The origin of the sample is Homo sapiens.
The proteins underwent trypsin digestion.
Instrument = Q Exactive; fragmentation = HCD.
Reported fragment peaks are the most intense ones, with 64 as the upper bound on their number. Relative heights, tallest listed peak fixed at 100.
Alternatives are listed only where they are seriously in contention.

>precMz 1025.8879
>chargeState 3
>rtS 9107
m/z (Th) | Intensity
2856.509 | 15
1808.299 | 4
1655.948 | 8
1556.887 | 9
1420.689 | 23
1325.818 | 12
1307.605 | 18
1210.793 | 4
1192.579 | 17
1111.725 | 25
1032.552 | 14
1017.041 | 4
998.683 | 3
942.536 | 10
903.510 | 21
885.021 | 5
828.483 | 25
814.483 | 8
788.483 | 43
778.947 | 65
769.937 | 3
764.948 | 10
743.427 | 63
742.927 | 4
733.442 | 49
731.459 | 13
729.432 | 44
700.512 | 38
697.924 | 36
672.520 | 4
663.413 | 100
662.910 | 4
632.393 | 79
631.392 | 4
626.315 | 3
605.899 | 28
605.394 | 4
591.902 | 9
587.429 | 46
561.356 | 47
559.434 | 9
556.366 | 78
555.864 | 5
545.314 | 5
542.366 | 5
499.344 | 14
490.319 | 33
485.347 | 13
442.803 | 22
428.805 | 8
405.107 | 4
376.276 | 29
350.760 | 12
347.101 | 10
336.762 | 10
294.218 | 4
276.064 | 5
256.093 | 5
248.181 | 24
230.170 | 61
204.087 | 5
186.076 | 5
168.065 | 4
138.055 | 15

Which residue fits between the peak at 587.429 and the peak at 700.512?
A gap of 113.083 fits leucine or isoleucine (L/I), residue mass 113.084.

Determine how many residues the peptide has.
A total of 22 residues.

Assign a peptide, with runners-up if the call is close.
[+229.1629]-K[+229.1629]IPSLNVDC[+57.0215]AVLDC[+57.0215]EDGVAANK[+229.1629]
Confidence: 99%

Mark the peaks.
376.276 (y1) | 490.319 (y2) | 561.356 (y3) | 632.393 (y4) | 731.459 (y5) | 788.483 (y6) | 903.510 (y7) | 1032.552 (y8) | 1192.579 (y9) | 1307.605 (y10) | 1420.689 (y11) | 587.429 (b1) | 294.218 (b1(2+)) | 700.512 (b2) | 350.760 (b2(2+)) | 442.803 (b4(2+)) | 499.344 (b5(2+)) | 1111.725 (b6) | 556.366 (b6(2+)) | 1210.793 (b7) | 605.899 (b7(2+)) | 1325.818 (b8) | 663.413 (b8(2+)) | 743.427 (b9(2+)) | 1556.887 (b10) | 778.947 (b10(2+)) | 1655.948 (b11) | 828.483 (b11(2+)) | 885.021 (b12(2+)) | 942.536 (b13(2+)) | 769.937 (b10-H2O(2+)) | 559.434 (a1) | 672.520 (a2) | 276.064 (DC[+57.0215] internal) | 347.101 (DC[+57.0215]A internal) | 405.107 (DC[+57.0215]E internal) | 626.315 (PSLNVD internal) | 230.170 (whole tag)

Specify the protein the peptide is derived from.
Citramalyl-CoA lyase, mitochondrial (CLYBL, Q8N0X4), residues 61 to 82.

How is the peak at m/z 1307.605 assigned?
m/z 1307.605 corresponds to y10, i.e. the last 10 residues (DCEDGVAANK), charge 1+.

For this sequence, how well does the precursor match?
Error +2.3 ppm vs. calculated m/z 1025.8856.

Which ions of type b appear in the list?
b1, b2, b4, b5, b6, b7, b8, b9, b10, b11, b12 and b13.